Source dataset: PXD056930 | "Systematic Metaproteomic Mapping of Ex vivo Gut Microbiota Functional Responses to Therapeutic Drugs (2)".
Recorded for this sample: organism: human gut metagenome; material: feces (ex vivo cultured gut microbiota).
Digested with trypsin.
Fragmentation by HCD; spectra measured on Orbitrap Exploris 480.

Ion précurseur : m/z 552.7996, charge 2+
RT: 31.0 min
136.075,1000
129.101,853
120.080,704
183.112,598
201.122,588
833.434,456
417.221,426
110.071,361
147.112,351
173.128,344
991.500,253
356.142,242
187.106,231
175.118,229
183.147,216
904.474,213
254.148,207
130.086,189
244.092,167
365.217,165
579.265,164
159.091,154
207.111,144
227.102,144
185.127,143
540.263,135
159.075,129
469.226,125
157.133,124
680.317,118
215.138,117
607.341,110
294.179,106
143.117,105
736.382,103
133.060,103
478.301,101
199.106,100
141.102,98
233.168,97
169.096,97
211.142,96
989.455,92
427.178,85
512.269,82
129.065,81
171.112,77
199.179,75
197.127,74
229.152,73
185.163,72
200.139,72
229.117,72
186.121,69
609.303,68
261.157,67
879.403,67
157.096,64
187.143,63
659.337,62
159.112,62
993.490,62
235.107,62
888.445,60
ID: ISAPEEIAFK, very strong
Mods: none
Formula: C51H81N11O16
Monoisotopic mass: 1103.5863 Da
Matched intensity: 60%
Cleavages seen: 9 of 9
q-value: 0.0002
Precursor neutral mass: 1103.585 Da
Ions assigned: 147.112 (y1+) | 294.179 (y2+) | 365.217 (y3+) | 478.301 (y4+) | 607.341 (y5+) | 736.382 (y6+) | 833.434 (y7+) | 417.221 (y7++) | 904.474 (y8+) | 991.500 (y9+) | 201.122 (b2+) | 129.101 (y1-H2O+) | 130.086 (y1-NH3+) | 183.112 (b2-H2O+) | 254.148 (b3-H2O+) | 173.128 (a2+) | 141.102 (int(AP-CO)) | 157.133 (int(IA-CO)) | 159.075 (int(SA)) | 169.096 (int(AP)) | 185.127 (int(IA)) | 199.106 (int(PE-CO)) | 227.102 (int(PE)) | 356.142 (int(PEE)) | 427.178 (int(APEE)) | 469.226 (int(PEEI)) | 540.263 (int(PEEIA)) | 120.080 (immonium F)